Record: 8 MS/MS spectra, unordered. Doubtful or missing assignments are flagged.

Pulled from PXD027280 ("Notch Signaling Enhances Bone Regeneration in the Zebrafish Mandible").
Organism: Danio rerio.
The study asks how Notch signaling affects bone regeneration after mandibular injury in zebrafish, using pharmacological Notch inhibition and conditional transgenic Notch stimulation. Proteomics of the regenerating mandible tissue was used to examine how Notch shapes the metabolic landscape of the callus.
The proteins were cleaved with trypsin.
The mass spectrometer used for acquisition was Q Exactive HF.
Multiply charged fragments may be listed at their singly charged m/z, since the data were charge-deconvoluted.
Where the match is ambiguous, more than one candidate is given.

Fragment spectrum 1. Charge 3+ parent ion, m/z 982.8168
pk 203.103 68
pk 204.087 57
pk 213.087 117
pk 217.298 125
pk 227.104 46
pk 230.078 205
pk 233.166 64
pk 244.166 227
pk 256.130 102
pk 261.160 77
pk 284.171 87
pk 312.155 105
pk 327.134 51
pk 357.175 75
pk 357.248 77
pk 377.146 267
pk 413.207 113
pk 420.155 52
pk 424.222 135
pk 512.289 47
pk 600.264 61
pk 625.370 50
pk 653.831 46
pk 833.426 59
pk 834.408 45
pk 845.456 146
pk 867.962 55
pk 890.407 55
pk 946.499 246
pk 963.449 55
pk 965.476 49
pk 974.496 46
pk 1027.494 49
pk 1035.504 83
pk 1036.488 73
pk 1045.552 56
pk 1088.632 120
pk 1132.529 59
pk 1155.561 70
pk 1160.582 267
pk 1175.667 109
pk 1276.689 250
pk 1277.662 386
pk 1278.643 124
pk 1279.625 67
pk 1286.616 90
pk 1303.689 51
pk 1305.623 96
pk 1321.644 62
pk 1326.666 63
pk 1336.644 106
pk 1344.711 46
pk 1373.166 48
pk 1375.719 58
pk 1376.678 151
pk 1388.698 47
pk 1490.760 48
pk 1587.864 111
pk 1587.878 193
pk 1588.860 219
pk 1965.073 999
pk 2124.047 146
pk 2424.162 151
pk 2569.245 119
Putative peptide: TTATFNWGRPFYDGGLDVTGYIVEHK selected as M+2
P(correct): 0.90
PTMs: none
Order taken from the database: A3-R9, P10-F11, Y12-L16, G20-Y21, H25-K26
Ion assignments:
pk 203.103 68 (b2)
pk 204.087 57 (?)
pk 213.087 117 (?)
pk 217.298 125 (?)
pk 227.104 46 (?)
pk 230.078 205 (?)
pk 233.166 64 (?)
pk 244.166 227 (?)
pk 256.130 102 (b3-H2O)
pk 261.160 77 (?)
pk 284.171 87 (y2)
pk 312.155 105 (?)
pk 327.134 51 (?)
pk 357.175 75 (b4-H2O)
pk 357.248 77 (?)
pk 377.146 267 (?)
pk 413.207 113 (y3)
pk 420.155 52 (?)
pk 424.222 135 (?)
pk 512.289 47 (y4)
pk 600.264 61 (?)
pk 625.370 50 (y5)
pk 653.831 46 (?)
pk 833.426 59 (?)
pk 834.408 45 (?)
pk 845.456 146 (y7)
pk 867.962 55 (?)
pk 890.407 55 (?)
pk 946.499 246 (y8)
pk 963.449 55 (?)
pk 965.476 49 (?)
pk 974.496 46 (?)
pk 1027.494 49 (?)
pk 1035.504 83 (b9)
pk 1036.488 73 (?)
pk 1045.552 56 (y9)
pk 1088.632 120 (?)
pk 1132.529 59 (?)
pk 1155.561 70 (?)
pk 1160.582 267 (y10)
pk 1175.667 109 (?)
pk 1276.689 250 (?)
pk 1277.662 386 (?)
pk 1278.643 124 (?)
pk 1279.625 67 (b11)
pk 1286.616 90 (?)
pk 1303.689 51 (?)
pk 1305.623 96 (?)
pk 1321.644 62 (?)
pk 1326.666 63 (?)
pk 1336.644 106 (?)
pk 1344.711 46 (?)
pk 1373.166 48 (?)
pk 1375.719 58 (?)
pk 1376.678 151 (?)
pk 1388.698 47 (?)
pk 1490.760 48 (?)
pk 1587.864 111 (?)
pk 1587.878 193 (?)
pk 1588.860 219 (?)
pk 1965.073 999 (?)
pk 2124.047 146 (?)
pk 2424.162 151 (?)
pk 2569.245 119 (?)

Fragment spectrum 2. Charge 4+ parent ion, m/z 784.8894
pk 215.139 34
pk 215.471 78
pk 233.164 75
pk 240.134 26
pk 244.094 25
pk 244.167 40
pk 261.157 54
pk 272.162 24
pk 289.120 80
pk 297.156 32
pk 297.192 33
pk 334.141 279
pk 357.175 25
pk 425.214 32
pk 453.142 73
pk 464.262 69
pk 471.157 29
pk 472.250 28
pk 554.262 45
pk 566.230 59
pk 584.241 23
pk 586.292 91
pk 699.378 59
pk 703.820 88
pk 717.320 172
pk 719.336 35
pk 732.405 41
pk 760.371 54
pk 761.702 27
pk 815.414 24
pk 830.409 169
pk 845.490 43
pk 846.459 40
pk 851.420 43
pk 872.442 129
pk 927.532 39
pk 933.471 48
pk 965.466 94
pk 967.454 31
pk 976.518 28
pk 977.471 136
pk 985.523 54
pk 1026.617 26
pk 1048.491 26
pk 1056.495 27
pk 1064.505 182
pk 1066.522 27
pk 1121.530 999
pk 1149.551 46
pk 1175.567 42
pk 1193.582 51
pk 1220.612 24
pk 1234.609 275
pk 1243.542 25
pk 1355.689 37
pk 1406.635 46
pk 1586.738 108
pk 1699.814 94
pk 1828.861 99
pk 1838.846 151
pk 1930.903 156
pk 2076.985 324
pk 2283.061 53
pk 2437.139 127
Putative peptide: GLTGASVLSSSVFTELDDYAHLGHVDAAFR selected as M+1
P(correct): 0.90
PTMs: none
Order taken from the database: G1-T3, G4-L8, S10-V12, D17-H21, H24-D26, A27-R30
Ion assignments:
pk 215.139 34 (?)
pk 215.471 78 (?)
pk 233.164 75 (?)
pk 240.134 26 (?)
pk 244.094 25 (?)
pk 244.167 40 (a3)
pk 261.157 54 (?)
pk 272.162 24 (b3)
pk 289.120 80 (?)
pk 297.156 32 (?)
pk 297.192 33 (?)
pk 334.141 279 (?)
pk 357.175 25 (int. VDAA)
pk 425.214 32 (?)
pk 453.142 73 (?)
pk 464.262 69 (y4)
pk 471.157 29 (?)
pk 472.250 28 (?)
pk 554.262 45 (?)
pk 566.230 59 (?)
pk 584.241 23 (?)
pk 586.292 91 (?)
pk 699.378 59 (?)
pk 703.820 88 (?)
pk 717.320 172 (?)
pk 719.336 35 (?)
pk 732.405 41 (?)
pk 760.371 54 (?)
pk 761.702 27 (?)
pk 815.414 24 (y7)
pk 830.409 169 (?)
pk 845.490 43 (?)
pk 846.459 40 (?)
pk 851.420 43 (?)
pk 872.442 129 (y8)
pk 927.532 39 (?)
pk 933.471 48 (?)
pk 965.466 94 (y17^2+)
pk 967.454 31 (?)
pk 976.518 28 (?)
pk 977.471 136 (?)
pk 985.523 54 (y9)
pk 1026.617 26 (?)
pk 1048.491 26 (?)
pk 1056.495 27 (?)
pk 1064.505 182 (?)
pk 1066.522 27 (?)
pk 1121.530 999 (?)
pk 1149.551 46 (?)
pk 1175.567 42 (y21^2+)
pk 1193.582 51 (?)
pk 1220.612 24 (b24-H2O^2+)
pk 1234.609 275 (?)
pk 1243.542 25 (?)
pk 1355.689 37 (?)
pk 1406.635 46 (?)
pk 1586.738 108 (y14)
pk 1699.814 94 (y15)
pk 1828.861 99 (y16)
pk 1838.846 151 (?)
pk 1930.903 156 (?)
pk 2076.985 324 (y18)
pk 2283.061 53 (?)
pk 2437.139 127 (y22)

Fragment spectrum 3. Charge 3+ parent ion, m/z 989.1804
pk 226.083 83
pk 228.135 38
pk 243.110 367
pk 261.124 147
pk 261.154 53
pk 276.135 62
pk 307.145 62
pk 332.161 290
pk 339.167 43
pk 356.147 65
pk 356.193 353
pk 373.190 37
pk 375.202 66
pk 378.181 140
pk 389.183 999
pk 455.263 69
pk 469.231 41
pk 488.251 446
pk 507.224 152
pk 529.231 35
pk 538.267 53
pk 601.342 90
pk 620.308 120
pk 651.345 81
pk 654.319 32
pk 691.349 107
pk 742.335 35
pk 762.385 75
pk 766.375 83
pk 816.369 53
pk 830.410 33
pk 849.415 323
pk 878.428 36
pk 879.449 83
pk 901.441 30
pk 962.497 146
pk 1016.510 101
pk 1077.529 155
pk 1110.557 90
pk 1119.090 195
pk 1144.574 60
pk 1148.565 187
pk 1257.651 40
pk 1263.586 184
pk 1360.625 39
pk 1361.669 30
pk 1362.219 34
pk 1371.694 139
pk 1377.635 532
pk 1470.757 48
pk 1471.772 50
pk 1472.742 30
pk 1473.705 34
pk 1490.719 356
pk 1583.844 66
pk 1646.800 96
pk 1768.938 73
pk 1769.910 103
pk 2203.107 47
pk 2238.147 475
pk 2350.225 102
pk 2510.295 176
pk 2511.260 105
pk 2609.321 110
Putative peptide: NQLVC[Carbamidomethyl]LPEEIGQLVNLQHLDLYNNK selected as M+1
P(correct): 0.99
PTMs: carbamidomethylation on C5
Order taken from the database: N1-Q2, P7-I10, G11-Q12, N24-K25
Ion assignments:
pk 226.083 83 (b2-NH3)
pk 228.135 38 (?)
pk 243.110 367 (b2)
pk 261.124 147 (y4-NH3^2+)
pk 261.154 53 (y2)
pk 276.135 62 (?)
pk 307.145 62 (?)
pk 332.161 290 (?)
pk 339.167 43 (b3-NH3)
pk 356.147 65 (int. PEE)
pk 356.193 353 (b3)
pk 373.190 37 (int. LVC[Carbamidomethyl])
pk 375.202 66 (y3)
pk 378.181 140 (?)
pk 389.183 999 (?)
pk 455.263 69 (b4)
pk 469.231 41 (int. LPEE)
pk 488.251 446 (?)
pk 507.224 152 (?)
pk 529.231 35 (?)
pk 538.267 53 (y4)
pk 601.342 90 (?)
pk 620.308 120 (?)
pk 651.345 81 (y5)
pk 654.319 32 (?)
pk 691.349 107 (?)
pk 742.335 35 (?)
pk 762.385 75 (?)
pk 766.375 83 (y6)
pk 816.369 53 (?)
pk 830.410 33 (?)
pk 849.415 323 (?)
pk 878.428 36 (?)
pk 879.449 83 (y7)
pk 901.441 30 (?)
pk 962.497 146 (?)
pk 1016.510 101 (y8)
pk 1077.529 155 (?)
pk 1110.557 90 (y19-NH3^2+)
pk 1119.090 195 (y19^2+)
pk 1144.574 60 (y9)
pk 1148.565 187 (?)
pk 1257.651 40 (y10)
pk 1263.586 184 (?)
pk 1360.625 39 (?)
pk 1361.669 30 (?)
pk 1362.219 34 (?)
pk 1371.694 139 (y11)
pk 1377.635 532 (?)
pk 1470.757 48 (y12)
pk 1471.772 50 (y12 M+1)
pk 1472.742 30 (?)
pk 1473.705 34 (?)
pk 1490.719 356 (?)
pk 1583.844 66 (y13)
pk 1646.800 96 (?)
pk 1768.938 73 (y15)
pk 1769.910 103 (?)
pk 2203.107 47 (?)
pk 2238.147 475 (?)
pk 2350.225 102 (y20)
pk 2510.295 176 (y21)
pk 2511.260 105 (?)
pk 2609.321 110 (y22)

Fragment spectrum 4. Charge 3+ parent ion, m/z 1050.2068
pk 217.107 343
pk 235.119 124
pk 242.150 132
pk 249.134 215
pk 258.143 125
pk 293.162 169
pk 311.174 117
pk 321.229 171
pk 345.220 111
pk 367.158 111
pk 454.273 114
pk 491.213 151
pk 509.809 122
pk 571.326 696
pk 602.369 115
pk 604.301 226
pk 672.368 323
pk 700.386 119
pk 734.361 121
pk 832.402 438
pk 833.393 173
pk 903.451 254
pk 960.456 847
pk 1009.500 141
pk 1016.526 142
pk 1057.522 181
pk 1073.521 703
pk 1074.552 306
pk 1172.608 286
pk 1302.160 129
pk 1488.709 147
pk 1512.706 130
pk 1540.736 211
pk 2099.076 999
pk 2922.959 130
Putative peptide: VFEDIIN[Deamidated]AIASIAGSSASDLVLQC[Carbamidomethyl]TPEGIR selected as M+1
P(correct): 0.85
PTMs: deamidation on N7 and carbamidomethylation on C24
Order taken from the database: V1-D4, I6-N7, A10-L20, Q23-C24, P26-E27, G28-R30
Ion assignments:
pk 217.107 343 (?)
pk 235.119 124 (?)
pk 242.150 132 (int. LQ)
pk 249.134 215 (?)
pk 258.143 125 (?)
pk 293.162 169 (?)
pk 311.174 117 (?)
pk 321.229 171 (?)
pk 345.220 111 (y3)
pk 367.158 111 (?)
pk 454.273 114 (?)
pk 491.213 151 (b4)
pk 509.809 122 (?)
pk 571.326 696 (y5)
pk 602.369 115 (?)
pk 604.301 226 (b5)
pk 672.368 323 (y6)
pk 700.386 119 (?)
pk 734.361 121 (?)
pk 832.402 438 (b7)
pk 833.393 173 (?)
pk 903.451 254 (b8)
pk 960.456 847 (y8)
pk 1009.500 141 (?)
pk 1016.526 142 (b9)
pk 1057.522 181 (y21-H2O^2+)
pk 1073.521 703 (y9)
pk 1074.552 306 (?)
pk 1172.608 286 (y10)
pk 1302.160 129 (?)
pk 1488.709 147 (?)
pk 1512.706 130 (?)
pk 1540.736 211 (?)
pk 2099.076 999 (?)
pk 2922.959 130 (?)

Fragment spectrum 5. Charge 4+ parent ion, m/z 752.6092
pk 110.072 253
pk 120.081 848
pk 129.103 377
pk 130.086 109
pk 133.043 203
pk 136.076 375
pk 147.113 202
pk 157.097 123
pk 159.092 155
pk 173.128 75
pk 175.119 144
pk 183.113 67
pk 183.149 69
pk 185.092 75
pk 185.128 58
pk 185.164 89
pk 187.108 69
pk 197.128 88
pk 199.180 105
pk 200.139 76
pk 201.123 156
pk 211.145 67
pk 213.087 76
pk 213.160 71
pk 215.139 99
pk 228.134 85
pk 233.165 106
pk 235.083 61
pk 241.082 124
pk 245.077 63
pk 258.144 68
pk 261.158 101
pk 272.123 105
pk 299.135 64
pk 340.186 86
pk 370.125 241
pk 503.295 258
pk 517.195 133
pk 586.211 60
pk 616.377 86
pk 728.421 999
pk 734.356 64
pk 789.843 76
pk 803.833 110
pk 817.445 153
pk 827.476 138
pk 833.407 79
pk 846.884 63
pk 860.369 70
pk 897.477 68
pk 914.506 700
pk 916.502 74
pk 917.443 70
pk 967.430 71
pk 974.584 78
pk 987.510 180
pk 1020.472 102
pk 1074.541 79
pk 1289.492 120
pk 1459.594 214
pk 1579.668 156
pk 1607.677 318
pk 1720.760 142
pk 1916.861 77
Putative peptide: HN[Ammonia-loss]HGFM[Oxidation]WNEHLGFILTC[Carbamidomethyl]PSNLGTGLR
P(correct): 0.25
Alternative assignments: HNHGFM[Oxidation]WN[Ammonia-loss]EHLGFILTC[Carbamidomethyl]PSNLGTGLR [0.10]
Ion assignments, taking the likeliest candidate:
pk 110.072 253 (imm(H))
pk 120.081 848 (imm(F))
pk 129.103 377 (?)
pk 130.086 109 (?)
pk 133.043 203 (imm(C(cam)))
pk 136.076 375 (?)
pk 147.113 202 (?)
pk 157.097 123 (?)
pk 159.092 155 (imm(W))
pk 173.128 75 (?)
pk 175.119 144 (y1)
pk 183.113 67 (?)
pk 183.149 69 (?)
pk 185.092 75 (?)
pk 185.128 58 (?)
pk 185.164 89 (?)
pk 187.108 69 (?)
pk 197.128 88 (?)
pk 199.180 105 (?)
pk 200.139 76 (?)
pk 201.123 156 (?)
pk 211.145 67 (?)
pk 213.087 76 (?)
pk 213.160 71 (?)
pk 215.139 99 (?)
pk 228.134 85 (?)
pk 233.165 106 (?)
pk 235.083 61 (b2)
pk 241.082 124 (?)
pk 245.077 63 (?)
pk 258.144 68 (?)
pk 261.158 101 (?)
pk 272.123 105 (?)
pk 299.135 64 (int. PSN)
pk 340.186 86 (?)
pk 370.125 241 (?)
pk 503.295 258 (y5)
pk 517.195 133 (?)
pk 586.211 60 (?)
pk 616.377 86 (y6)
pk 728.421 999 (?)
pk 734.356 64 (?)
pk 789.843 76 (?)
pk 803.833 110 (b13^2+)
pk 817.445 153 (y8)
pk 827.476 138 (?)
pk 833.407 79 (?)
pk 846.884 63 (?)
pk 860.369 70 (b14^2+)
pk 897.477 68 (y9-NH3)
pk 914.506 700 (y9)
pk 916.502 74 (?)
pk 917.443 70 (?)
pk 967.430 71 (b16^2+)
pk 974.584 78 (?)
pk 987.510 180 (?)
pk 1020.472 102 (?)
pk 1074.541 79 (y10)
pk 1289.492 120 (b10)
pk 1459.594 214 (b12)
pk 1579.668 156 (?)
pk 1607.677 318 (?)
pk 1720.760 142 (?)
pk 1916.861 77 (b16-NH3)

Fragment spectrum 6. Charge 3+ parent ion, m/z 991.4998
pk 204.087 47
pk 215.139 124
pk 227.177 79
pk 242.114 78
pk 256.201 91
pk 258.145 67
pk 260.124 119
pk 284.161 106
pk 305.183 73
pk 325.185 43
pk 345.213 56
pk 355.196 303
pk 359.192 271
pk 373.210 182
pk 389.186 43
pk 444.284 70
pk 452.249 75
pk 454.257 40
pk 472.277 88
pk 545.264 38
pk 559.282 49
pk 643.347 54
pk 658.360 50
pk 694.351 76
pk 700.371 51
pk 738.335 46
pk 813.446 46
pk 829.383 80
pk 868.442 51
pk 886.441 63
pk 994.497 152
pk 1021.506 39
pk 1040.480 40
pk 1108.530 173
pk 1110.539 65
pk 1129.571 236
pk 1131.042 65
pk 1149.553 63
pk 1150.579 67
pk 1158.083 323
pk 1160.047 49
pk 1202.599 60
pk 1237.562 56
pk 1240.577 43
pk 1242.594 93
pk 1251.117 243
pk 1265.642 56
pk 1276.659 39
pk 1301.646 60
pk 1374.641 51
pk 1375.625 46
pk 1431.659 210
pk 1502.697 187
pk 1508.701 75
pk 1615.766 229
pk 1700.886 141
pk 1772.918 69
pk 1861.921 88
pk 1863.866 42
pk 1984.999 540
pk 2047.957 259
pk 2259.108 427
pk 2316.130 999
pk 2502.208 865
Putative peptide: ITSAVWGPLGEFVIAGHEN[Deamidated]GEINQFSAK
P(correct): 0.45
Alternative assignments: ITSAVWGPLGEFVIAGHENGEIN[Deamidated]QFSAK [0.20]; ITSAVWGPLGEFVIAGHENGEINQ[Deamidated]FSAK [0.10]
Ion assignments, taking the likeliest candidate:
pk 204.087 47 (?)
pk 215.139 124 (b2)
pk 227.177 79 (?)
pk 242.114 78 (int. TSA-H2O)
pk 256.201 91 (?)
pk 258.145 67 (int. SAV)
pk 260.124 119 (int. TSA)
pk 284.161 106 (b3-H2O)
pk 305.183 73 (y3)
pk 325.185 43 (?)
pk 345.213 56 (a4)
pk 355.196 303 (b4-H2O)
pk 359.192 271 (int. TSAV)
pk 373.210 182 (b4)
pk 389.186 43 (?)
pk 444.284 70 (a5)
pk 452.249 75 (y4)
pk 454.257 40 (?)
pk 472.277 88 (b5)
pk 545.264 38 (?)
pk 559.282 49 (?)
pk 643.347 54 (int. PLGEFV)
pk 658.360 50 (b6)
pk 694.351 76 (y6)
pk 700.371 51 (?)
pk 738.335 46 (?)
pk 813.446 46 (?)
pk 829.383 80 (?)
pk 868.442 51 (?)
pk 886.441 63 (?)
pk 994.497 152 (?)
pk 1021.506 39 (?)
pk 1040.480 40 (?)
pk 1108.530 173 (y10)
pk 1110.539 65 (?)
pk 1129.571 236 (y21^2+)
pk 1131.042 65 (?)
pk 1149.553 63 (y22-NH3^2+)
pk 1150.579 67 (?)
pk 1158.083 323 (y22^2+)
pk 1160.047 49 (?)
pk 1202.599 60 (?)
pk 1237.562 56 (y11)
pk 1240.577 43 (?)
pk 1242.594 93 (y23-NH3^2+)
pk 1251.117 243 (y23^2+)
pk 1265.642 56 (?)
pk 1276.659 39 (?)
pk 1301.646 60 (?)
pk 1374.641 51 (y12)
pk 1375.625 46 (?)
pk 1431.659 210 (y13)
pk 1502.697 187 (y14)
pk 1508.701 75 (?)
pk 1615.766 229 (y15)
pk 1700.886 141 (?)
pk 1772.918 69 (?)
pk 1861.921 88 (y17)
pk 1863.866 42 (?)
pk 1984.999 540 (?)
pk 2047.957 259 (y19)
pk 2259.108 427 (?)
pk 2316.130 999 (?)
pk 2502.208 865 (?)

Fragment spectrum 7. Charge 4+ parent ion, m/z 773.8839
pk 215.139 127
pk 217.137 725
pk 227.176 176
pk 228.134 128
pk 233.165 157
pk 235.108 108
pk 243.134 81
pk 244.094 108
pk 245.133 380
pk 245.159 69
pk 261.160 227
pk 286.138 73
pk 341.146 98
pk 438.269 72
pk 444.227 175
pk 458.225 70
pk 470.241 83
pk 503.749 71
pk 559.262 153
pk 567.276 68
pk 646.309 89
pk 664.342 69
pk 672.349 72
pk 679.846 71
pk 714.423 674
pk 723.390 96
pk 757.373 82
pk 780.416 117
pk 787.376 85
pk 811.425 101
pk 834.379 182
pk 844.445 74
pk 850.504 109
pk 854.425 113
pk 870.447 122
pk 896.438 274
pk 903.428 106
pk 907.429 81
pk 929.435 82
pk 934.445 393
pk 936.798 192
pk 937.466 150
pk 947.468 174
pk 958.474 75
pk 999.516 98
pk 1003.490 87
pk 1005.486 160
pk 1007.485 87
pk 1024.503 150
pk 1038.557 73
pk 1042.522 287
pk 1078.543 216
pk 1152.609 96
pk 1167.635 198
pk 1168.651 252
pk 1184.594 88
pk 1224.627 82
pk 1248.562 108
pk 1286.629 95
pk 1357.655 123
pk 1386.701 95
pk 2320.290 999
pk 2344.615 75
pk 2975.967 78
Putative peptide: LMVDEFVTHTLPFAQINEAFDLM[Oxidation]HAGK selected as M+2
P(correct): 0.85
PTMs: oxidation on M23
Order taken from the database: L1-M2, V3-T8, H9-L11, F13-I16, N17-E18, M23-K27
Ion assignments:
pk 215.139 127 (?)
pk 217.137 725 (a2)
pk 227.176 176 (?)
pk 228.134 128 (?)
pk 233.165 157 (?)
pk 235.108 108 (?)
pk 243.134 81 (?)
pk 244.094 108 (?)
pk 245.133 380 (b2)
pk 245.159 69 (?)
pk 261.160 227 (?)
pk 286.138 73 (?)
pk 341.146 98 (?)
pk 438.269 72 (?)
pk 444.227 175 (int. PFAQ)
pk 458.225 70 (?)
pk 470.241 83 (?)
pk 503.749 71 (?)
pk 559.262 153 (y5)
pk 567.276 68 (?)
pk 646.309 89 (?)
pk 664.342 69 (?)
pk 672.349 72 (y6)
pk 679.846 71 (?)
pk 714.423 674 (?)
pk 723.390 96 (?)
pk 757.373 82 (?)
pk 780.416 117 (?)
pk 787.376 85 (y7)
pk 811.425 101 (?)
pk 834.379 182 (?)
pk 844.445 74 (?)
pk 850.504 109 (?)
pk 854.425 113 (y15^2+)
pk 870.447 122 (y8-CH4SO)
pk 896.438 274 (?)
pk 903.428 106 (?)
pk 907.429 81 (?)
pk 929.435 82 (?)
pk 934.445 393 (y8)
pk 936.798 192 (?)
pk 937.466 150 (?)
pk 947.468 174 (?)
pk 958.474 75 (?)
pk 999.516 98 (?)
pk 1003.490 87 (?)
pk 1005.486 160 (y9)
pk 1007.485 87 (?)
pk 1024.503 150 (?)
pk 1038.557 73 (?)
pk 1042.522 287 (?)
pk 1078.543 216 (y19^2+)
pk 1152.609 96 (?)
pk 1167.635 198 (?)
pk 1168.651 252 (?)
pk 1184.594 88 (?)
pk 1224.627 82 (?)
pk 1248.562 108 (y11)
pk 1286.629 95 (b11)
pk 1357.655 123 (?)
pk 1386.701 95 (?)
pk 2320.290 999 (?)
pk 2344.615 75 (?)
pk 2975.967 78 (?)

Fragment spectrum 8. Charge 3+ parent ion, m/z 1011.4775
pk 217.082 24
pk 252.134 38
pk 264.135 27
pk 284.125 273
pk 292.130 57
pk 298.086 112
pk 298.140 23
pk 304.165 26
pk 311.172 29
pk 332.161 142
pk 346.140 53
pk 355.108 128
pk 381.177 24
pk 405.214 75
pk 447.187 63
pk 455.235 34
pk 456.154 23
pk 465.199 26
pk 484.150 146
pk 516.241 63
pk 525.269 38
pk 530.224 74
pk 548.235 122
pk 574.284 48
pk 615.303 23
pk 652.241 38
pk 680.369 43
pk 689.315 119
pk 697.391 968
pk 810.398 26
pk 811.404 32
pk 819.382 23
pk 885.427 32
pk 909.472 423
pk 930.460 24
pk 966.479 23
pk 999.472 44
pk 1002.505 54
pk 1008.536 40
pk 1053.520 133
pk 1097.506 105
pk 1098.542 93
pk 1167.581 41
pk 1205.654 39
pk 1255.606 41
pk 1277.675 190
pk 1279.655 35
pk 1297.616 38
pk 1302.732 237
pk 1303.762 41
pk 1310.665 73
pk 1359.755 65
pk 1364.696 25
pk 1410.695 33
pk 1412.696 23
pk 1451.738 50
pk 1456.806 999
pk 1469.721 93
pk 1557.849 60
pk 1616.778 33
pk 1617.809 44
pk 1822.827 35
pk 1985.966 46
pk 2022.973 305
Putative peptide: C[Pyro-carbamidomethyl]GPGEPAYIEDPVNVSSPATVPDPPENLK
P(correct): 0.40
Ion assignments:
pk 217.082 24 (?)
pk 252.134 38 (?)
pk 264.135 27 (?)
pk 284.125 273 (int. PGE)
pk 292.130 57 (?)
pk 298.086 112 (b3)
pk 298.140 23 (int. EPA)
pk 304.165 26 (?)
pk 311.172 29 (int. PVN)
pk 332.161 142 (int. PAY)
pk 346.140 53 (?)
pk 355.108 128 (b4)
pk 381.177 24 (int. PGEP)
pk 405.214 75 (?)
pk 447.187 63 (?)
pk 455.235 34 (y8^2+)
pk 456.154 23 (a5)
pk 465.199 26 (?)
pk 484.150 146 (b5)
pk 516.241 63 (?)
pk 525.269 38 (?)
pk 530.224 74 (?)
pk 548.235 122 (?)
pk 574.284 48 (int. PAYIE)
pk 615.303 23 (?)
pk 652.241 38 (b7)
pk 680.369 43 (y6-NH3)
pk 689.315 119 (int. PAYIED)
pk 697.391 968 (y6)
pk 810.398 26 (?)
pk 811.404 32 (?)
pk 819.382 23 (?)
pk 885.427 32 (?)
pk 909.472 423 (y8)
pk 930.460 24 (?)
pk 966.479 23 (?)
pk 999.472 44 (?)
pk 1002.505 54 (?)
pk 1008.536 40 (y9)
pk 1053.520 133 (?)
pk 1097.506 105 (?)
pk 1098.542 93 (?)
pk 1167.581 41 (?)
pk 1205.654 39 (?)
pk 1255.606 41 (?)
pk 1277.675 190 (y12)
pk 1279.655 35 (?)
pk 1297.616 38 (?)
pk 1302.732 237 (?)
pk 1303.762 41 (?)
pk 1310.665 73 (?)
pk 1359.755 65 (?)
pk 1364.696 25 (y13)
pk 1410.695 33 (?)
pk 1412.696 23 (?)
pk 1451.738 50 (y14)
pk 1456.806 999 (?)
pk 1469.721 93 (?)
pk 1557.849 60 (?)
pk 1616.778 33 (?)
pk 1617.809 44 (?)
pk 1822.827 35 (?)
pk 1985.966 46 (?)
pk 2022.973 305 (?)